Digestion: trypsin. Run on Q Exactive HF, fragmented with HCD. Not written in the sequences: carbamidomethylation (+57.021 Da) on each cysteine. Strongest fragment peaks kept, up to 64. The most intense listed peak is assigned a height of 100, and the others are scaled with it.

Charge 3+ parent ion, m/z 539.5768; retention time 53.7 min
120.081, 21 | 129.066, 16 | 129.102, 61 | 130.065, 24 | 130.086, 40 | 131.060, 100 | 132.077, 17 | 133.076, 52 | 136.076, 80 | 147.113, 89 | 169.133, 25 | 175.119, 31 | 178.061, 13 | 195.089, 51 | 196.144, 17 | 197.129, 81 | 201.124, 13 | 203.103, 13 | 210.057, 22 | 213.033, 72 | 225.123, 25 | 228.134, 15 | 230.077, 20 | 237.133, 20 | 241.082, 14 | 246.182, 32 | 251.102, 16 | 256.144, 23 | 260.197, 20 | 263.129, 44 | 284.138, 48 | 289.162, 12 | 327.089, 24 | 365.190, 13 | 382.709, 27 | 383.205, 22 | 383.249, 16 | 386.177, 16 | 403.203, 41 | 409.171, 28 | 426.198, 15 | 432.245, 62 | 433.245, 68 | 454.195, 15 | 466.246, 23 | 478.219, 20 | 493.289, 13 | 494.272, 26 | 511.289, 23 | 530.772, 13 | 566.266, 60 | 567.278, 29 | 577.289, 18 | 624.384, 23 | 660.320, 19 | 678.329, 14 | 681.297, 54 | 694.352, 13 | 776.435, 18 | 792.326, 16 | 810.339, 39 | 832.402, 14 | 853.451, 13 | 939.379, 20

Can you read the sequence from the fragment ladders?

The neutral mass is 1615.709 Da for the 3+ precursor at m/z 539.5768.

y ladder from the C-terminus, baseline water + proton = 19.018:
y1 175.119: +156.101 = R
y2 289.162: +114.043 = N
y3 403.203: +114.041 = N
y4 566.266: +163.063 = Y
y5 681.297: +115.031 = D
y6 810.339: +129.042 = E
y7 939.379: +129.040 = E
From the last y ion to the intact peptide (MH+): 677.34 = a stretch that the mass alone does not identify

The b-ion series, read from the N-terminus, with a start of 1.007 (one proton):
b2 195.089: +194.082 = a gap that may be G + H (this step gives no order)
b4 478.219: +283.130 = a gap that may be P + W (this step gives no order)
b5 577.289: +99.070 = V
b6 678.329: +101.040 = T

What the steps support is [gap 194.082][gap 283.130]VTEEDYNNR; they leave the rest open.

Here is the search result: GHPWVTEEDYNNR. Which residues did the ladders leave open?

194.082: GH, 194.080 by calculation
283.130: PW, 283.132 by calculation
Total: 1615.702 Da calculated, 1615.709 Da from the precursor.

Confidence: 99%
Peak labels:
m/z 136.076: imm. Y
m/z 566.266: y4
m/z 681.297: y5
m/z 195.089: b2
m/z 403.203: y3
m/z 810.339: y6
m/z 175.119: y1
m/z 383.205: internal-PWV
m/z 478.219: b4
m/z 939.379: y7
m/z 660.320: b6-H2O
m/z 577.289: b5
m/z 386.177: y3-NH3
m/z 792.326: y6-H2O
m/z 678.329: b6
m/z 289.162: y2